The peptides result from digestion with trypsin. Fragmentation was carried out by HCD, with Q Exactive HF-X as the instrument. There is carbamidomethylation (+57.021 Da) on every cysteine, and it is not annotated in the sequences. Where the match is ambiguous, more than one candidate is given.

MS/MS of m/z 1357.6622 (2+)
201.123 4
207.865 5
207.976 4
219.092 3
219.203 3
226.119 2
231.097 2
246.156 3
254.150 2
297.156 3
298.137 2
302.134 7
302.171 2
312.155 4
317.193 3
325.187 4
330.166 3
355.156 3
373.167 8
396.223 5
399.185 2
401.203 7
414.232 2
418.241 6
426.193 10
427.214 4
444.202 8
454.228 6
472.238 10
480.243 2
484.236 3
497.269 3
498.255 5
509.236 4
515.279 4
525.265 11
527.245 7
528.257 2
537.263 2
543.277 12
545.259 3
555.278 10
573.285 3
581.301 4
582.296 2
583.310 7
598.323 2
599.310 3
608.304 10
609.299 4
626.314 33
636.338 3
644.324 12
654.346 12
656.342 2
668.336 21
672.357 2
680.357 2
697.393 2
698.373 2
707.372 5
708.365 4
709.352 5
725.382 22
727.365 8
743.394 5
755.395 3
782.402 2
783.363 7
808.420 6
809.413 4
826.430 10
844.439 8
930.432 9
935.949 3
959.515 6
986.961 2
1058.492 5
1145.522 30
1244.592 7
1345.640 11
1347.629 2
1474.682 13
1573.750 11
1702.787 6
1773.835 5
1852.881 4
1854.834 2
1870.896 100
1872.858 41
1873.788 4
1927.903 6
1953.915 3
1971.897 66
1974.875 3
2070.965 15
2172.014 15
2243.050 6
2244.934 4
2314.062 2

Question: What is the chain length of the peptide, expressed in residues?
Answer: The peptide is 26 residues long.

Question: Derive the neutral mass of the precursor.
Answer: 2713.310 Da, where the mass equals 2 times (m/z − 1.00728).

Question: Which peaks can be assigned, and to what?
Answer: 246.156 (y2 +AR), 317.193 (y3 +A), 418.241 (y4 +T), 581.301 (y5 +Y), 668.336 (y6 +S), 783.363 (y7 +D), 930.432 (y8 +F), 1058.492 (y9 +Q), 1145.522 (y10 +S), 1244.592 (y11 +V), 1345.640 (y12 +T), 1474.682 (y13 +E), 1573.750 (y14 +V), 1702.787 (y15 +E), 1773.835 (y16 +A), 1870.896 (y17 +P), 935.949 (y17++), 201.123 (b2 +VT), 330.166 (b3 +E), 401.203 (b4 +A), 472.238 (b5 +A), 543.277 (b6 +A), 644.324 (b7 +T), 743.394 (b8 +V), 844.439 (b9 +T), 1852.881 (y17-H2O), 1953.915 (y18-H2O), 312.155 (b3-H2O), 454.228 (b5-H2O), 525.265 (b6-H2O), 626.314 (b7-H2O), 725.382 (b8-H2O), 826.430 (b9-H2O), 302.171 (a3), 515.279 (a6), 231.097 (int(TE)), 298.137 (int(PAE)), 302.134 (int(TEA)), 399.185 (int(TPAE))

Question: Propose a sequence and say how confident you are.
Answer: {"VTEAAATVTPAEVETVSQFDSYTAAR": "99%"}